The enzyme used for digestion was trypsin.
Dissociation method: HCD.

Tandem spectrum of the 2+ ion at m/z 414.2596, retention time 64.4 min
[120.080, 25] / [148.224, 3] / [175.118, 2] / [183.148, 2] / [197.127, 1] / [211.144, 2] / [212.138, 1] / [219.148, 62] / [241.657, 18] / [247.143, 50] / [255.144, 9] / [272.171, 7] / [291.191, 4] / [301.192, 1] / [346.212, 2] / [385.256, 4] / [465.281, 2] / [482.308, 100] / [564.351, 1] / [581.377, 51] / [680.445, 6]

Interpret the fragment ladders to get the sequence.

At charge 2+, a precursor m/z of 414.2596 gives a neutral mass of 826.505 Da.

y ions read from the C-terminal end; the starting point is water plus a proton (19.018):
y1 175.118: +156.100 = R
y2 272.171: +97.053 = P
y3 385.256: +113.085 = L/I
y4 482.308: +97.052 = P
y5 581.377: +99.069 = V
y6 680.445: +99.068 = V
Final y -> MH+: 147.07 = F

b ions: N-terminus first, starting mass one proton (1.007):
b2 247.143: +246.136 = a gap (could be F + V, in either order)
b3 346.212: +99.069 = V

FVVPLPR matches; calculated mass 826.507 Da. The mass differences alone cannot distinguish L from I.

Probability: 0.99
Peaks accounted for:
mz,ion
120.080,imm(F)
175.118,y1
183.148,int PL-28
197.127,int VP
211.144,int PL
219.148,a2
241.657,y4^2+
247.143,b2
255.144,y2-17
272.171,y2
291.191,y5^2+
346.212,b3
385.256,y3
465.281,y4-17
482.308,y4
564.351,y5-17
581.377,y5
680.445,y6